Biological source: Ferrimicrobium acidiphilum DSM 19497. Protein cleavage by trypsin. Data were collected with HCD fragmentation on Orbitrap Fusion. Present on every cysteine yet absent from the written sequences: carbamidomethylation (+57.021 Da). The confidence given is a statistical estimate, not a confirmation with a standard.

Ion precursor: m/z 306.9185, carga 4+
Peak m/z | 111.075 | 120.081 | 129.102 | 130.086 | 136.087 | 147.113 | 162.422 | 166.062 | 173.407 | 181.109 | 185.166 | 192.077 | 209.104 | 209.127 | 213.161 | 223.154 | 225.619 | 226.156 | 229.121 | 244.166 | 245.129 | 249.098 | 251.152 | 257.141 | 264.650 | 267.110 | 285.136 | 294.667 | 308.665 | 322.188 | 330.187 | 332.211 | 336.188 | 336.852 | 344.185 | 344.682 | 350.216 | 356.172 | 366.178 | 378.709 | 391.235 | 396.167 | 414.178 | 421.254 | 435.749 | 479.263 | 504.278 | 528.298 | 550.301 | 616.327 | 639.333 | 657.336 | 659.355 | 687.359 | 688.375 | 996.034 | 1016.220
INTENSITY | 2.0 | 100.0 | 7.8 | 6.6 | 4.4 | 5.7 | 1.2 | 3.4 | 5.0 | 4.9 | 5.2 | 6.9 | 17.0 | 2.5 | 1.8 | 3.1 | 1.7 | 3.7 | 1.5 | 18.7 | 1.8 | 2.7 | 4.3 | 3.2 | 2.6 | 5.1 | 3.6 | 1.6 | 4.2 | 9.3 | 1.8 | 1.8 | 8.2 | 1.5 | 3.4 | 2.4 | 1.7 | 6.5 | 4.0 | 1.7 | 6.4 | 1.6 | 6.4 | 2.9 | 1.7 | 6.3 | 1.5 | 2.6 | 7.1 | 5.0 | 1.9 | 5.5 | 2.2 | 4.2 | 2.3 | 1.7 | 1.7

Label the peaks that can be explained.
y1+: 147.113
y2+: 244.166
y3+: 391.235
y4+: 528.298
y4++: 264.650
y5+: 657.336
y6++: 378.709
y8+++: 336.188
b3+: 356.172
y1-H2O+: 129.102
y1-NH3+: 130.086
y2-H2O+: 226.156
y5-H2O+: 639.333
internal-AH-CO: 181.109
internal-LV-CO: 185.166
internal-AH: 209.104
internal-LV: 213.161
internal-HL-CO: 223.154
internal-VE: 229.121
internal-FP: 245.129
internal-EH-H2O: 249.098
internal-HL: 251.152
internal-HF-CO: 257.141
internal-EH: 267.110
internal-HF: 285.136
internal-AHL: 322.188
internal-VEH: 366.178
internal-EHF-H2O: 396.167
internal-EHF: 414.178
internal-AHLV: 421.254
internal-HLVE: 479.263
imm F: 120.081

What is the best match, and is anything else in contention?
- FAHLVEHFPK 99%

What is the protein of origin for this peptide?
Hydroxypyruvate reductase (FEAC_28300, A0A0D8FQ46), residues 9 to 18.

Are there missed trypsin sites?
No, none.

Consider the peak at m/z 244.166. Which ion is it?
m/z 244.166 is y2+: the last 2 residues (PK), charge 1+.